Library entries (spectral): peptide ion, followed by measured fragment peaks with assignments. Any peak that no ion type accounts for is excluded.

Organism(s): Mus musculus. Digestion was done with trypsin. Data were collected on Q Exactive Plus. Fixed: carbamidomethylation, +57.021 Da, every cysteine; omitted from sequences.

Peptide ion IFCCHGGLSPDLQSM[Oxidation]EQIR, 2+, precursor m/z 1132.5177
175.119;61 = y1
416.260;16 = y3
421.191;13 = b3
690.286;44 = a5
715.375;14 = y6-64
718.277;47 = b5
775.303;40 = b6
779.369;15 = y6
832.316;49 = b7
917.410;19 = a8
945.401;62 = b8
956.517;56 = y8-64
1014.433;62 = b9-18
1032.440;38 = b9
1100.518;52 = prec-64^2
1168.594;64 = y10-64
1232.594;100 = y10
1244.506;44 = b11
1255.632;59 = y11-64
1319.631;54 = y11
1368.701;15 = y12-64
1482.755;85 = y14-64
1489.723;16 = y13
1546.756;91 = y14
Reliability: 0.99